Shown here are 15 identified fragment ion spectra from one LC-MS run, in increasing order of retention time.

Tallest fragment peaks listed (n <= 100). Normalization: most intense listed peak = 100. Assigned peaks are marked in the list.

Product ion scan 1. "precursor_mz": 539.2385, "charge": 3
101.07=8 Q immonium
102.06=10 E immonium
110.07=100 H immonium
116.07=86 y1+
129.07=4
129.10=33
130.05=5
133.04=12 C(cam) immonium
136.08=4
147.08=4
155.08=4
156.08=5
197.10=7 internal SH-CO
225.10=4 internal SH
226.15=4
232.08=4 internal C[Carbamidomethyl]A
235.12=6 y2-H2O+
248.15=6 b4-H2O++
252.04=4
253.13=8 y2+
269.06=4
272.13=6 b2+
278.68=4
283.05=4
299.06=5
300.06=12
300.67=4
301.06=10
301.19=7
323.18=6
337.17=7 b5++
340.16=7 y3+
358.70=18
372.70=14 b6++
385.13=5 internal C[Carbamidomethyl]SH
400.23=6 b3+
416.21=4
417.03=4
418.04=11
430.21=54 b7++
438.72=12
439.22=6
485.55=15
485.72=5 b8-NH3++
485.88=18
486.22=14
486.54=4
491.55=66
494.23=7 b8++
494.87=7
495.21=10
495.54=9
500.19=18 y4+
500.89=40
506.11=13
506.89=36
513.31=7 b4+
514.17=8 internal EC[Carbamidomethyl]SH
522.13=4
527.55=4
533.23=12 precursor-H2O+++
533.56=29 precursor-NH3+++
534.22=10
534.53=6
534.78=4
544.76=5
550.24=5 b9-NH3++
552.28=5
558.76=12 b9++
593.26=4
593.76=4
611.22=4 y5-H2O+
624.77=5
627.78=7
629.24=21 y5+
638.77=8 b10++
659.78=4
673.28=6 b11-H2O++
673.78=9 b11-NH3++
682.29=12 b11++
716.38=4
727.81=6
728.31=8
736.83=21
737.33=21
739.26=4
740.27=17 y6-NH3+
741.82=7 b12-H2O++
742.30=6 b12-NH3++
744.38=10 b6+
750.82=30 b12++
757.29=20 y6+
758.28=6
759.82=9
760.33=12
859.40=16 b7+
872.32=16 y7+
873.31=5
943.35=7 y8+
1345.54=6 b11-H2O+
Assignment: DRKLC[Carbamidomethyl]ADQEC[Carbamidomethyl]SHP
How sure: very high, 99%
Next best: none found
Precursor mass error: +3.6 ppm; Share of listed intensity explained: 53%; Source protein: Melanoma-derived growth regulatory protein (MIA, Q16674); Protein positions: 32-44

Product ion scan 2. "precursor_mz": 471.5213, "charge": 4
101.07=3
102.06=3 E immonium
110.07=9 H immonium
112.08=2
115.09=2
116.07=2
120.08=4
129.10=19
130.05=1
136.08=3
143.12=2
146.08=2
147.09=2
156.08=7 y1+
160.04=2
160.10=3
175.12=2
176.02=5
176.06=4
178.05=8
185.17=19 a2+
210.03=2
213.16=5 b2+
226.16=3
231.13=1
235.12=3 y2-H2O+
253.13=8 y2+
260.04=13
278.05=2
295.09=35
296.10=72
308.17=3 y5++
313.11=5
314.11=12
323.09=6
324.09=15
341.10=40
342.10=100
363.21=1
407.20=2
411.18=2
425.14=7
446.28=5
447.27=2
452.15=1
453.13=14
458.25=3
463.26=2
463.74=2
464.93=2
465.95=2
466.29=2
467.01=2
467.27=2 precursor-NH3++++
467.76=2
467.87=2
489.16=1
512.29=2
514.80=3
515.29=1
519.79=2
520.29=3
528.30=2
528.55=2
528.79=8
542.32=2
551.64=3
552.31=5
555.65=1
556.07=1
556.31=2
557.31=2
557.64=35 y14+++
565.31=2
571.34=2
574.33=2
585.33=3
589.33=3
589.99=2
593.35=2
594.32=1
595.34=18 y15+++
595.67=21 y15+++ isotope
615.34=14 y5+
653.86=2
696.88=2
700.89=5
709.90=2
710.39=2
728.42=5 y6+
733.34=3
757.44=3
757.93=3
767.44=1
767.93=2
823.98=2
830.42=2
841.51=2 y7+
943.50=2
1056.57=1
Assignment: VLSTRNENKLLPKHPH
How sure: very high, 99%
Next best: none found
Precursor mass error: +1.3 ppm; Share of listed intensity explained: 23%; Source protein: Desmoglein-2 (DSG2, Q14126); Protein positions: 28-43

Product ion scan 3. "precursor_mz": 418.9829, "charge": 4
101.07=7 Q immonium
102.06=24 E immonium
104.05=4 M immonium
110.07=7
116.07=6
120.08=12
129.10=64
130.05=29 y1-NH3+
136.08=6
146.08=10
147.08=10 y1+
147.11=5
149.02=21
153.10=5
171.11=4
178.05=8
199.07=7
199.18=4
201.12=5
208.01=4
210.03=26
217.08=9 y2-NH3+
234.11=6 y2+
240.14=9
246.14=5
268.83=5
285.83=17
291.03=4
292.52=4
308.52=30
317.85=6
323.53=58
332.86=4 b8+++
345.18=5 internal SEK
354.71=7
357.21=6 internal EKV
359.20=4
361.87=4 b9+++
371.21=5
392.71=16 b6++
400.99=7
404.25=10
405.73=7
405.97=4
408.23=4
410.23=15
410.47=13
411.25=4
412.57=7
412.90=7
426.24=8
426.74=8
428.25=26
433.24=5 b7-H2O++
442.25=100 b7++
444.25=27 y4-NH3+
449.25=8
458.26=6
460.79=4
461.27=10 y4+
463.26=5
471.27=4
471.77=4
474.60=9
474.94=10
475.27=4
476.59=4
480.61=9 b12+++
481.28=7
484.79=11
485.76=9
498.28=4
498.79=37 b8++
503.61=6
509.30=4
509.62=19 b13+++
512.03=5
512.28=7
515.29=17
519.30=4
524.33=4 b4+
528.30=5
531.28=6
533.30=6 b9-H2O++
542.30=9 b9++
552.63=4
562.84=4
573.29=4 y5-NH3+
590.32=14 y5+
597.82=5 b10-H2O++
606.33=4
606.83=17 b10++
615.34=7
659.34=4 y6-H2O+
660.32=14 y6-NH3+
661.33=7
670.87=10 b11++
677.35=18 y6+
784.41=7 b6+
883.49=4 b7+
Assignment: [Gln->pyro-Glu]-QRKKEMVLSEKVSQ
How sure: very high, 99%
Next best: none found
Precursor mass error: +2.8 ppm; Share of listed intensity explained: 41%; Source protein: Dolichyl-diphosphooligosaccharide--protein glycosyltransferase subunit MAGT1 (MAGT1, Q9H0U3); Protein positions: 30-43

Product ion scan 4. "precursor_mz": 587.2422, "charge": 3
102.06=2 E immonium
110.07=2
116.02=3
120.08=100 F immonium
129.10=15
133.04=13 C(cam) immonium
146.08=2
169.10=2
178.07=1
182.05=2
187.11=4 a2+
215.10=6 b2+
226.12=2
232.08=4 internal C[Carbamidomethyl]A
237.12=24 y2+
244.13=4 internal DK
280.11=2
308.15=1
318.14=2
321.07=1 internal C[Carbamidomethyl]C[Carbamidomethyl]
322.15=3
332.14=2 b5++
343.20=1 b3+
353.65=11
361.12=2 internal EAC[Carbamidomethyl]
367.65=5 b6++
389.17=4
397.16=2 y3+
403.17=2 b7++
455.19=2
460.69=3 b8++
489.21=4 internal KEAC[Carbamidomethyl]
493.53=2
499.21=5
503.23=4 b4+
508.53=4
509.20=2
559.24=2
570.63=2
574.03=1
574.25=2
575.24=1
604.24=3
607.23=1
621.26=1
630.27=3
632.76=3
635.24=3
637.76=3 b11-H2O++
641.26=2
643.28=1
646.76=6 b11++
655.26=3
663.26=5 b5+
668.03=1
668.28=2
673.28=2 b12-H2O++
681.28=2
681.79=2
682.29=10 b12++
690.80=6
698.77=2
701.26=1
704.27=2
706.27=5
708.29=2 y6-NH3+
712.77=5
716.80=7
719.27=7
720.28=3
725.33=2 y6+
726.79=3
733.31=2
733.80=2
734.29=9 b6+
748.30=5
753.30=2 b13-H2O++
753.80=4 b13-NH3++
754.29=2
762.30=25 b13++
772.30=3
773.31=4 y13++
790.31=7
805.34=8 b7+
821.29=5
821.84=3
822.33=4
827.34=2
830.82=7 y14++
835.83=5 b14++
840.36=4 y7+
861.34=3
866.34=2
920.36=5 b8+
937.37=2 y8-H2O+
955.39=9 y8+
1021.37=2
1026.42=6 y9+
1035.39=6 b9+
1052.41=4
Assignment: VDKC[Carbamidomethyl]C[Carbamidomethyl]AADDKEAC[Carbamidomethyl]FA
How sure: very high, 99%
Next best: none found
Precursor mass error: +2.1 ppm; Share of listed intensity explained: 61%; Source protein: Albumin (ALB, P02769); Protein positions: 578-592

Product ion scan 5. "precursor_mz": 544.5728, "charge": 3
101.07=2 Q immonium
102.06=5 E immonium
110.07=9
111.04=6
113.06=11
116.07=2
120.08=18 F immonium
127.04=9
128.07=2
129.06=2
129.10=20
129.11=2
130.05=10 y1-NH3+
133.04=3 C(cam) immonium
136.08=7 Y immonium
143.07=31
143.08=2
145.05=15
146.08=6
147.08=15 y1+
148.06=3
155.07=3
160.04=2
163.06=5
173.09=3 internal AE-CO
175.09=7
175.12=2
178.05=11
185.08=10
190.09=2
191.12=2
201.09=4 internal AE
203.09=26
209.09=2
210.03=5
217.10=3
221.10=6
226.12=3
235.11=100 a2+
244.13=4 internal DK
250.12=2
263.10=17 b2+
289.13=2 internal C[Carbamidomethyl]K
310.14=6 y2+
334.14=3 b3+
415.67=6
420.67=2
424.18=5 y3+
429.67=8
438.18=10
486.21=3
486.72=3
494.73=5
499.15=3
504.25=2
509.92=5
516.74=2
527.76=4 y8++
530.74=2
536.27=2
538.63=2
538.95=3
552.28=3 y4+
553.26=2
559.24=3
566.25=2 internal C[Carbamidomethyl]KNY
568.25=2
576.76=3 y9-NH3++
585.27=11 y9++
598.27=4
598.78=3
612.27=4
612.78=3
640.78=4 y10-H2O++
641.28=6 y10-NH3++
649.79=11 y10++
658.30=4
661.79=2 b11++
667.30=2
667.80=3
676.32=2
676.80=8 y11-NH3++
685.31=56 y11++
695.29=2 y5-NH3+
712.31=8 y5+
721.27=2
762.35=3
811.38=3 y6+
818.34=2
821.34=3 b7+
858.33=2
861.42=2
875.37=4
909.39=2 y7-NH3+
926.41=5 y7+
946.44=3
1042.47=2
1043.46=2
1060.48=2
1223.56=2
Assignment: DFAEDKDVC[Carbamidomethyl]KNYQ
How sure: very high, 99%
Next best: none found
Precursor mass error: +2.0 ppm; Share of listed intensity explained: 51%; Source protein: Albumin (ALB, P02769); Protein positions: 331-343

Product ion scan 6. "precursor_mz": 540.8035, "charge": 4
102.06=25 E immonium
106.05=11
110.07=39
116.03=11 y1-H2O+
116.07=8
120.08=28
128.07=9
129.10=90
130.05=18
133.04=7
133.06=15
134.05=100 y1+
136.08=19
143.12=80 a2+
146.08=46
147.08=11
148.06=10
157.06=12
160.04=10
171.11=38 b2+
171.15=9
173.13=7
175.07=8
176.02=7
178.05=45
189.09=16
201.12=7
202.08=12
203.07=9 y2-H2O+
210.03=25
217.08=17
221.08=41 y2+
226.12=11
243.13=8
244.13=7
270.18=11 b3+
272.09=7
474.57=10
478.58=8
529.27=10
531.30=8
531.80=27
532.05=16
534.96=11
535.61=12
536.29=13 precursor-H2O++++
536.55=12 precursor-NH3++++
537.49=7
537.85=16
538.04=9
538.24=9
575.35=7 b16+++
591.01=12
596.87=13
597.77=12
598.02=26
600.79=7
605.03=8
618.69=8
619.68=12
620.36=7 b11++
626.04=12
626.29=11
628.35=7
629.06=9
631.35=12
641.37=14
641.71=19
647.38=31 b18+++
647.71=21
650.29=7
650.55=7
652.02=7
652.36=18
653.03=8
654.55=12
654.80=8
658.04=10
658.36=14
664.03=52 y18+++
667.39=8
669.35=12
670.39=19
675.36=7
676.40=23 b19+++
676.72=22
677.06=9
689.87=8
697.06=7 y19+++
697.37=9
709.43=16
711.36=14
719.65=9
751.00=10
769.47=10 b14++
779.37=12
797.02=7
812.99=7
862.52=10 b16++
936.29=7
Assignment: AVVVKKIETRDGKLVSESSD
How sure: high, 90%
Next best: none found
Precursor mass error: +2.4 ppm; Share of listed intensity explained: 30%; Source protein: Keratin, type II cytoskeletal 8 (KRT8, P05787); Protein positions: 460-479

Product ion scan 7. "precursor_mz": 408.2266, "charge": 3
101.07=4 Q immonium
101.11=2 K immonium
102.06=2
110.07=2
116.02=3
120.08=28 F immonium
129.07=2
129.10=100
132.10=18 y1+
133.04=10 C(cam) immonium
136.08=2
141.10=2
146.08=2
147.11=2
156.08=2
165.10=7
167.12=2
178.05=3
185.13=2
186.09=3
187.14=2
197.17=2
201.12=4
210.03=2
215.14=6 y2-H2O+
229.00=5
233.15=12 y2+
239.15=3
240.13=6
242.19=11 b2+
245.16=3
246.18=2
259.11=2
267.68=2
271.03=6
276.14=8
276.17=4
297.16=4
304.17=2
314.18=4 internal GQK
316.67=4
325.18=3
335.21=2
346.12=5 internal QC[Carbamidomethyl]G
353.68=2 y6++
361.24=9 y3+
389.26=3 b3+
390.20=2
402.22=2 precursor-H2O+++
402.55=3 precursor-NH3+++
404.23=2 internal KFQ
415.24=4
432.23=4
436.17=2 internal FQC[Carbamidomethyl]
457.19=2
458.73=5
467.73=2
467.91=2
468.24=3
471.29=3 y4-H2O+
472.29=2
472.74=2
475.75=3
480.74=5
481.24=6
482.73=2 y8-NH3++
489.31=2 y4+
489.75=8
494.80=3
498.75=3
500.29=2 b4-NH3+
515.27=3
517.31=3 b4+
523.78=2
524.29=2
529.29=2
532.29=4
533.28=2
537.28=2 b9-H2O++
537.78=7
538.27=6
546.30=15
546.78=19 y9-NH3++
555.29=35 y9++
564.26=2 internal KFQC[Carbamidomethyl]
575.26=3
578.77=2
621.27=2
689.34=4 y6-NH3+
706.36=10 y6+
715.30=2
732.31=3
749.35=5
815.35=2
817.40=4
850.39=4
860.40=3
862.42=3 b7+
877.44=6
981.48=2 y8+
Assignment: LKFQC[Carbamidomethyl]GQKTL
How sure: very high, 99%
Next best: none found
Precursor mass error: +3.3 ppm; Share of listed intensity explained: 39%; Source protein: Urokinase-type plasminogen activator (PLAU, P00749); Protein positions: 164-173

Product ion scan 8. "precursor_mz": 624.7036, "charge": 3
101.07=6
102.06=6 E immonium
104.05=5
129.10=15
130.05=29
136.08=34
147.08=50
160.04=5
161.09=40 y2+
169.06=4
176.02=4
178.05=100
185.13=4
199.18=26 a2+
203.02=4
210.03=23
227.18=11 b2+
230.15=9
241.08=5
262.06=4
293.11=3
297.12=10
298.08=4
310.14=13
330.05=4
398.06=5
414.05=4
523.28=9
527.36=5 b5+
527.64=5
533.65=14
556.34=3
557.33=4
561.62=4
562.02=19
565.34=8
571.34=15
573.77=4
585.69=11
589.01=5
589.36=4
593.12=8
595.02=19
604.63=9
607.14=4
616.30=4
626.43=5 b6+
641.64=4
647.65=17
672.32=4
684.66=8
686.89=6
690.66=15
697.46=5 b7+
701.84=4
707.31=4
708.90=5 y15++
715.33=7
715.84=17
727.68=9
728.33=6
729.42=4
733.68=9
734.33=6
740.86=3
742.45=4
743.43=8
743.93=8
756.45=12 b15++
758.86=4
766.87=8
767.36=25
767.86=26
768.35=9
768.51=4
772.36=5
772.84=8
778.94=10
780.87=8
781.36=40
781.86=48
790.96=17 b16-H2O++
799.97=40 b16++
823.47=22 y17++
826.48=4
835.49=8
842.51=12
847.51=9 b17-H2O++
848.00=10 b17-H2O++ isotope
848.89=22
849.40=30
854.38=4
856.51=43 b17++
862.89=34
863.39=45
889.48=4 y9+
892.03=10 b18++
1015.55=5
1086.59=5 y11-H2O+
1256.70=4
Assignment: LITKAVAASKERSGVSLAA
How sure: very high, 99%
Next best: none found
Precursor mass error: +2.6 ppm; Share of listed intensity explained: 22%

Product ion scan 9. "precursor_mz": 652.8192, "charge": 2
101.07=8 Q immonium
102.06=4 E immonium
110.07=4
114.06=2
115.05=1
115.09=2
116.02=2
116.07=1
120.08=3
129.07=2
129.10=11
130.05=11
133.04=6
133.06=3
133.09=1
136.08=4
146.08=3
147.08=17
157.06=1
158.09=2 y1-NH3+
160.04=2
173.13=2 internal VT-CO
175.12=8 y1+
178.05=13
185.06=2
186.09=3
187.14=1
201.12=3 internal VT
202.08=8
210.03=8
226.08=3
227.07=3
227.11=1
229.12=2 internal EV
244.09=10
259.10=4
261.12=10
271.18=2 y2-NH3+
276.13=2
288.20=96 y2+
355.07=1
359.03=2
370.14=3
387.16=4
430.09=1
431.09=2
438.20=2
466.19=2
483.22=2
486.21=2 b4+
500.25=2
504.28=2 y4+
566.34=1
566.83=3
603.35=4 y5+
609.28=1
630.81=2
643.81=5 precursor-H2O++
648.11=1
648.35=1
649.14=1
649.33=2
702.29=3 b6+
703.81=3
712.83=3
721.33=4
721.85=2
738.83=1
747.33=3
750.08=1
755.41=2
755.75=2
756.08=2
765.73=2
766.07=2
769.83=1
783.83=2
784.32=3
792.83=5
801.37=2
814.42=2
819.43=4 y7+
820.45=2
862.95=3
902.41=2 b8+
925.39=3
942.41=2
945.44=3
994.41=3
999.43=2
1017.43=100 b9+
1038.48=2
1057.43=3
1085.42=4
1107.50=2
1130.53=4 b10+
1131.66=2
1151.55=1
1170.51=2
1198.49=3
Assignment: [Gln->pyro-Glu]-QMSRSEVTDLR
How sure: very high, 99%
Next best: none found
Precursor mass error: +3.7 ppm; Share of listed intensity explained: 49%; Source protein: Keratin, type I cytoskeletal 19 (KRT19, P08727); Protein positions: 290-300

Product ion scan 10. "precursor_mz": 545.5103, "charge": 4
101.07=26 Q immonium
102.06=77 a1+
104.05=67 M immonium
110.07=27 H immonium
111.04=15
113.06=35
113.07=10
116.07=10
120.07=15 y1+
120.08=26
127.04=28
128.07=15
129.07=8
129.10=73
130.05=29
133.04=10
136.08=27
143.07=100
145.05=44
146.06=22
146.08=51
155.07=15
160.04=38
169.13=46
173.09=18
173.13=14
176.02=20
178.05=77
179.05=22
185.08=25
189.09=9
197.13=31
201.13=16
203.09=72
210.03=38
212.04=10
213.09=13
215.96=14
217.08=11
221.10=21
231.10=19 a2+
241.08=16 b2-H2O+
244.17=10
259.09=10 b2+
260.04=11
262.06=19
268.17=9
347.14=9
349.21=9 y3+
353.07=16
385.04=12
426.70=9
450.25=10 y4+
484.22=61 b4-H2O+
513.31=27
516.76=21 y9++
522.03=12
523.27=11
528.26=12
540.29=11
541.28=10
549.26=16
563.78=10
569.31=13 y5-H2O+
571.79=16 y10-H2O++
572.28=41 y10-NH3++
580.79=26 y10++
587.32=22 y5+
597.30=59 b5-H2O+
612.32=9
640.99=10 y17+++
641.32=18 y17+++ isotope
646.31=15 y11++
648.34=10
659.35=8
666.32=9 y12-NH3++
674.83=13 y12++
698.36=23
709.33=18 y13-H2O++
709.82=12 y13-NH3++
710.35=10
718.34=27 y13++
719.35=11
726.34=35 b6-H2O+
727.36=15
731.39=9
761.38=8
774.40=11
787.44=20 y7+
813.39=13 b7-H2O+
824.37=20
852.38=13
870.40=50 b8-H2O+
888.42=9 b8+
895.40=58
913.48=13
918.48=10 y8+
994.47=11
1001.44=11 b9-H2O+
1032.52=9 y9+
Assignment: EESRLESGMQNMSIHTKTT
How sure: very high, 99%
Next best: none found
Precursor mass error: +3.5 ppm; Share of listed intensity explained: 36%; Source protein: Keratin, type II cytoskeletal 8 (KRT8, P05787); Protein positions: 398-416

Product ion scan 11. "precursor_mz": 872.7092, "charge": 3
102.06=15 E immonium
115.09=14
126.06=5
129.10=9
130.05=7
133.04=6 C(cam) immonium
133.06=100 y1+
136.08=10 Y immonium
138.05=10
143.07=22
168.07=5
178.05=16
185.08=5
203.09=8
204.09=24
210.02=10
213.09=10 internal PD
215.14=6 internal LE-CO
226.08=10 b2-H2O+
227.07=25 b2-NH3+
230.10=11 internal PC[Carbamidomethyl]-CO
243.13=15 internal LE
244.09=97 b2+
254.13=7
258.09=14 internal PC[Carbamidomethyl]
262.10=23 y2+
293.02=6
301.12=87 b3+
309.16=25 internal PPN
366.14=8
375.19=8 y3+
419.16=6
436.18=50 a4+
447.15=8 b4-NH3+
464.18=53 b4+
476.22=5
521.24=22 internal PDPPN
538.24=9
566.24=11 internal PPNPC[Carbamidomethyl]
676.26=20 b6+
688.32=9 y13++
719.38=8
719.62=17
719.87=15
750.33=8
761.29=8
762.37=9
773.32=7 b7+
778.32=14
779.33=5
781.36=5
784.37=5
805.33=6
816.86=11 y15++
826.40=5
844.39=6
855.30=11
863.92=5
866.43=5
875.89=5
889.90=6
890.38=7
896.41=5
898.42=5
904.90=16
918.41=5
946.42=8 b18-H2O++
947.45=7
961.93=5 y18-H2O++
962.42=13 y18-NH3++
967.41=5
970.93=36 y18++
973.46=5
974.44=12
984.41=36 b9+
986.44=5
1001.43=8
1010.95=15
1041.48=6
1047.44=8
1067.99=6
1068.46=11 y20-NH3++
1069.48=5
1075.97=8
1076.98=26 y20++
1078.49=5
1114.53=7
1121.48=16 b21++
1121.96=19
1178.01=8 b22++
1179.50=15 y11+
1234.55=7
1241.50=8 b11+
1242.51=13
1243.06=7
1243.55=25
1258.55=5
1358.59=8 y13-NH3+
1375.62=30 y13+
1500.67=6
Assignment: DQGYPDPPNPC[Carbamidomethyl]PVGKTADDGC[Carbamidomethyl]LEN
How sure: high, 90%
Next best: none found
Precursor mass error: +5.9 ppm; Share of listed intensity explained: 62%; Source protein: Neuroendocrine protein 7B2 (SCG5, P05408); Protein positions: 110-133

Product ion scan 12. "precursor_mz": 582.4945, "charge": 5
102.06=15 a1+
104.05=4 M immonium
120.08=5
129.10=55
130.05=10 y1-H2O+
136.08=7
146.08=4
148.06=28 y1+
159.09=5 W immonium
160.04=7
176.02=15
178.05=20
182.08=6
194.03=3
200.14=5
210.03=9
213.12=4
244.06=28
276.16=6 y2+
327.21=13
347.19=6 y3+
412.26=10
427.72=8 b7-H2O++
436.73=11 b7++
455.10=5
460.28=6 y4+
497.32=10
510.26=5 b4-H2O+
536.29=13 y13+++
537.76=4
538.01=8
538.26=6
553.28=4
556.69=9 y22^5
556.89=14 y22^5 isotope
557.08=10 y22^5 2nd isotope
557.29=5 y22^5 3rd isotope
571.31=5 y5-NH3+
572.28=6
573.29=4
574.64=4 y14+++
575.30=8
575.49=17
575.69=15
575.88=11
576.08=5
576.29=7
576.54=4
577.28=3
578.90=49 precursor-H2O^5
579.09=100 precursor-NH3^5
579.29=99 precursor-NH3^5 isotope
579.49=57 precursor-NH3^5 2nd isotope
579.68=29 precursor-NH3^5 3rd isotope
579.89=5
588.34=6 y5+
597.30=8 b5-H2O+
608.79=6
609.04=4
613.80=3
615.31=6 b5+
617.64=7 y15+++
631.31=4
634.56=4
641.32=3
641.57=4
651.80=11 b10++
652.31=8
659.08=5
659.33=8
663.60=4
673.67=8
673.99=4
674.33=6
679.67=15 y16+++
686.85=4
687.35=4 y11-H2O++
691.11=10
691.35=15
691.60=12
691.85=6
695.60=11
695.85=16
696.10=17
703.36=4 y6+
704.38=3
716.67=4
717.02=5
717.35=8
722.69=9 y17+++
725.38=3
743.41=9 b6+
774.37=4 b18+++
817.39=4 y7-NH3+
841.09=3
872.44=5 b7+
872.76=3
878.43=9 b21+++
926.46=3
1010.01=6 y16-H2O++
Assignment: EERLSKEWEDSKRWSKMDQLAKE
How sure: very high, 99%
Next best: none found
Precursor mass error: +6.0 ppm; Share of listed intensity explained: 55%; Source protein: Chromogranin-A (CHGA, P10645); Protein positions: 329-351

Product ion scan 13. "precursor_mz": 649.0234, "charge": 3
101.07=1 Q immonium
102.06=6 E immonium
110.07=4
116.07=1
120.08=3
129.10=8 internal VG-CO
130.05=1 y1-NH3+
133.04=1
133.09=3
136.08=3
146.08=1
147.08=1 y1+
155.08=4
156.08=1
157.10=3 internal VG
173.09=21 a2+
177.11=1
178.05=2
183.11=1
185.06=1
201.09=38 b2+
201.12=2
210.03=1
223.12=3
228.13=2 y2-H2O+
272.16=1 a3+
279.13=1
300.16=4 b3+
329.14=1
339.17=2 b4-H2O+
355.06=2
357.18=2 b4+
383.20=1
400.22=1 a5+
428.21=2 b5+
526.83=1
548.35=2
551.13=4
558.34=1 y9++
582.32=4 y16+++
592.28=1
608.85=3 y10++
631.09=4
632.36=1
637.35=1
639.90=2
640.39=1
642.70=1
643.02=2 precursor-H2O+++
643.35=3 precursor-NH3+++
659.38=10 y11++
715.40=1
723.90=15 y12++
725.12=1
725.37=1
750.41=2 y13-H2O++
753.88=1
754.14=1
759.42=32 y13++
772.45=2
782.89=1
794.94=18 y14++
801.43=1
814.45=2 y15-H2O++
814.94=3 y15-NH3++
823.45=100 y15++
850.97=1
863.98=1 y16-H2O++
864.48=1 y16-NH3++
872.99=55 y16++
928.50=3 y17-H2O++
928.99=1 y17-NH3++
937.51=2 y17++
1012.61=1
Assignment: AEVGAAETTLTELRRTVQ
How sure: high, 90%
Next best: none found
Precursor mass error: +10.7 ppm; Share of listed intensity explained: 84%; Source protein: Keratin, type I cytoskeletal 18 (KRT18, P05783); Protein positions: 287-304

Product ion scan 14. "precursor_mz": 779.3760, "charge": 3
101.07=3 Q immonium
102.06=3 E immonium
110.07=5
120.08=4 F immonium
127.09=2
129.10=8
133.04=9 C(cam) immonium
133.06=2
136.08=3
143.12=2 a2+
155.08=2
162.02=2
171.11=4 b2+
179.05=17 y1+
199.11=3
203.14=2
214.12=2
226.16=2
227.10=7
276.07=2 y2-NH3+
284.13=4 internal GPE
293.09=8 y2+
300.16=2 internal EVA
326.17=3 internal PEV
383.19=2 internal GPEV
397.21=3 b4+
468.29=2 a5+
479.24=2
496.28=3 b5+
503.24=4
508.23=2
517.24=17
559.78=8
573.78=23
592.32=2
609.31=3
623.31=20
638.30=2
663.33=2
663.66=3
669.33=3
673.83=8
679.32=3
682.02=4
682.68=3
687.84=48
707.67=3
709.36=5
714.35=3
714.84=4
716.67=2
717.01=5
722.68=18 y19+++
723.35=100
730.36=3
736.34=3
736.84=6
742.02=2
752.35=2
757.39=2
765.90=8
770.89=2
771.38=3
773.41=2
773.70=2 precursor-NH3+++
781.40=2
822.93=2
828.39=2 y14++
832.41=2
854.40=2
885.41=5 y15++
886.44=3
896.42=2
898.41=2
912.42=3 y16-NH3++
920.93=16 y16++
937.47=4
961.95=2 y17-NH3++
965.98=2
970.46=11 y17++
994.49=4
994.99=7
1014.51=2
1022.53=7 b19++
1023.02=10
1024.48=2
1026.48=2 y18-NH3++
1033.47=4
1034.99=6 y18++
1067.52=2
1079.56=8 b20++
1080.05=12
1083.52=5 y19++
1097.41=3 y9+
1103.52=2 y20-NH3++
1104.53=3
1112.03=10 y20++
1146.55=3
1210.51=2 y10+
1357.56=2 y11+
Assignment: LGPEVANVAKFLC[Carbamidomethyl]RQSSGENC[Carbamidomethyl]
How sure: very high, 99%
Next best: none found
Precursor mass error: +0.5 ppm; Share of listed intensity explained: 30%; Source protein: Polymeric immunoglobulin receptor (PIGR, P01833); Protein positions: 259-279

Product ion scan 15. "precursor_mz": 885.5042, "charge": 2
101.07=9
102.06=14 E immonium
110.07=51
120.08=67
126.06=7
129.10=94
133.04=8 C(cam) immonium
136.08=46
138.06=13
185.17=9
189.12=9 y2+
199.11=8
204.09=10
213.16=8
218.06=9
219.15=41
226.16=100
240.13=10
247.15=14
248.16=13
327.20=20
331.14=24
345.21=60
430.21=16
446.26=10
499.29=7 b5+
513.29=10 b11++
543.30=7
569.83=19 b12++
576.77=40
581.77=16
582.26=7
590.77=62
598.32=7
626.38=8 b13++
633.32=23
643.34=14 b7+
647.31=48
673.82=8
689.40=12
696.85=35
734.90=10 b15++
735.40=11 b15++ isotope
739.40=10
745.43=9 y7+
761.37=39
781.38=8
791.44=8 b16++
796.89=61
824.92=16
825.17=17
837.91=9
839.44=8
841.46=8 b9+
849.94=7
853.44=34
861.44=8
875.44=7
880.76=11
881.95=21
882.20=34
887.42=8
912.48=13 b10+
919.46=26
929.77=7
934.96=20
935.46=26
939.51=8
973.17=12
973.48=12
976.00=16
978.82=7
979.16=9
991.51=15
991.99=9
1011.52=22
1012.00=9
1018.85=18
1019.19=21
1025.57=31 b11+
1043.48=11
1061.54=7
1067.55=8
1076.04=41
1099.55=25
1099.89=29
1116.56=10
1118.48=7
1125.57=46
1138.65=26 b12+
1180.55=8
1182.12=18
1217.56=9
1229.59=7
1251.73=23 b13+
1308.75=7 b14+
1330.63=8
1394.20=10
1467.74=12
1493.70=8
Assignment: VAKAEGSPTAILIGC[Carbamidomethyl]LVA
How sure: high, 90%
Next best: none found
Precursor mass error: +10.2 ppm; Share of listed intensity explained: 12%; Source protein: Epithelial discoidin domain-containing receptor 1 (DDR1, Q08345); Protein positions: 408-425

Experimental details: The sample comes from Homo sapiens. The samples were not digested with a protease. The spectra were recorded on Orbitrap Exploris 480.